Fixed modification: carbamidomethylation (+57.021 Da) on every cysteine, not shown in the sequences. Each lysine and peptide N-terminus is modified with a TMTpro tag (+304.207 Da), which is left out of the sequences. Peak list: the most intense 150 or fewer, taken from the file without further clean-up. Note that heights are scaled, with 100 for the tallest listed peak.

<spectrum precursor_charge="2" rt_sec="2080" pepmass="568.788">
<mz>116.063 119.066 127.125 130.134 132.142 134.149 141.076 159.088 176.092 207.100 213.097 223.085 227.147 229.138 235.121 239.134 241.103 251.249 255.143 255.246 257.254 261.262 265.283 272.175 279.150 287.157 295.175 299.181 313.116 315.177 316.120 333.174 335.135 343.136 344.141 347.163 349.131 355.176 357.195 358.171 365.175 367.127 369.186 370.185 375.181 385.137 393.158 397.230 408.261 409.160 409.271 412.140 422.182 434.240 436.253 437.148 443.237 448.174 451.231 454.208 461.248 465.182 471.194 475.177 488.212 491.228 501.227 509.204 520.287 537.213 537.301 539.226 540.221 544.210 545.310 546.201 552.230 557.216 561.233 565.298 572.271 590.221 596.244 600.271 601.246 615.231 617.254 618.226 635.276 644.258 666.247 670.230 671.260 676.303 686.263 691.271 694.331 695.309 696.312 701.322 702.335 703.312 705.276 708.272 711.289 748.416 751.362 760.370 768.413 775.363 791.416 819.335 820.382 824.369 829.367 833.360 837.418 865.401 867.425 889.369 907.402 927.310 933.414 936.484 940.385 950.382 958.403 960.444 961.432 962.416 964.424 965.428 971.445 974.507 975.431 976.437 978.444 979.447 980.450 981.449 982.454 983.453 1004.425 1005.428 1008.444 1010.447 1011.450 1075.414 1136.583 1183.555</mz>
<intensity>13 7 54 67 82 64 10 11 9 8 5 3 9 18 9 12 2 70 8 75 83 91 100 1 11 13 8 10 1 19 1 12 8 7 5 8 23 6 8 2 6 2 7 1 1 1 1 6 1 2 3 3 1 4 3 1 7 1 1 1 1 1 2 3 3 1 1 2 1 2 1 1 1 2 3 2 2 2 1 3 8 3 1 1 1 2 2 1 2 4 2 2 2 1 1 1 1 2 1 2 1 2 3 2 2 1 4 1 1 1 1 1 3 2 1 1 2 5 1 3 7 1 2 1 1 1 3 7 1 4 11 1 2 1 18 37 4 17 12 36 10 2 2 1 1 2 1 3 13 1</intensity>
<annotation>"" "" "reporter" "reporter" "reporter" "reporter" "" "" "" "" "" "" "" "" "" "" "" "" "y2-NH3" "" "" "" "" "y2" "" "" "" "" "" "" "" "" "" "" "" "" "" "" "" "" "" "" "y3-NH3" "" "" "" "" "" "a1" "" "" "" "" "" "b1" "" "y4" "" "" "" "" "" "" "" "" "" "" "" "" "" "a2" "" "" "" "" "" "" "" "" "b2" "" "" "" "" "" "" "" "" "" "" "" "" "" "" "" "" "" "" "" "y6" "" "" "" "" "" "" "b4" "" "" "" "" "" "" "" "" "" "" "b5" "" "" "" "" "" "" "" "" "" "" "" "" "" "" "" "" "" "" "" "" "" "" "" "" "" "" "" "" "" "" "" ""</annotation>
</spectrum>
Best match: MEEGNPR
How sure: good
Backbone bonds with an ion: 5 of 6; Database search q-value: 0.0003; Stretches of unproven order: P6-R7

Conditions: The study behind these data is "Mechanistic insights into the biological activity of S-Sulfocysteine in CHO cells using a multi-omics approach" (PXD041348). The specimen is from Cricetulus griseus. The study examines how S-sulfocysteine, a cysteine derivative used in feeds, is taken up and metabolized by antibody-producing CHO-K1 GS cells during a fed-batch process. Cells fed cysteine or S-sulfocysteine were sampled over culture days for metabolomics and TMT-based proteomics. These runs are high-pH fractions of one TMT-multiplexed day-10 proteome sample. Conditions of this sample: run type: fraction series; strain: CHO-K1 GS; material: cells; extract: tryptic peptides, high pH reversed-phase fraction; fraction: fraction 1. The protease here was trypsin. The instrument used was timsTOF Pro.